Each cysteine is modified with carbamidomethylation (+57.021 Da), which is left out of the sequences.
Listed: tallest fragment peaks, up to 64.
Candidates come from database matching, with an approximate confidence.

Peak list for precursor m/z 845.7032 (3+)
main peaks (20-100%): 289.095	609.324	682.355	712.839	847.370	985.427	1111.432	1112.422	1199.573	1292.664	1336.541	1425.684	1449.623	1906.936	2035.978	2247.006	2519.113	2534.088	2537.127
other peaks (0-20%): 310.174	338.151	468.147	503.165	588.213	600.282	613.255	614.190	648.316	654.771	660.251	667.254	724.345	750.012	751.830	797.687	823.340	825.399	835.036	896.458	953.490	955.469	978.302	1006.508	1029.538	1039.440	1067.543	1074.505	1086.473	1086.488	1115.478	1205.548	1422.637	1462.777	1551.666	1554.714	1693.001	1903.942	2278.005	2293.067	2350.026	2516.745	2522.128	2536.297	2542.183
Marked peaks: 289.10 is b2; 310.17 is y2; 600.28 is y10^2; 609.32 is y5; 660.25 is b11-17^2; 667.25 is b6; 712.84 is y12^2; 724.35 is y6; 825.40 is y7; 985.43 is y8; 1086.47 is y9; 1111.43 is b9; 1115.48 is y19-17^2; 1199.57 is y10; 1336.54 is b11; 1449.62 is b12; 2247.01 is y19
ID: CQPSGHWEEPQITCTDPTTYK (confidence 99%)
Formula: C108H159N29O38S2
Intensity explained: 35%
Source protein: Aggrecan core protein (ACAN, P16112)
Observed mass: 2534.088 Da
Order taken from the database: C1-Q2, P3-H6, W7-E9, P10-Q11, P17-T19, Y20-K21

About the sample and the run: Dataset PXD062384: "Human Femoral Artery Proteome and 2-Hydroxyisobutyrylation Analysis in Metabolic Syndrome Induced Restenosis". This one is from Homo sapiens. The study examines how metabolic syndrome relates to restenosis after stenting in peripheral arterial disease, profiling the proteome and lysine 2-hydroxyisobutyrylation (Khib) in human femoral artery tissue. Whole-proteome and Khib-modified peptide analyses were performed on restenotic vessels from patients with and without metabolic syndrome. Digestion enzyme: trypsin. Analysis was carried out on timsTOF Pro. Fragments with a clear isotope pattern were recalculated as singly charged ions.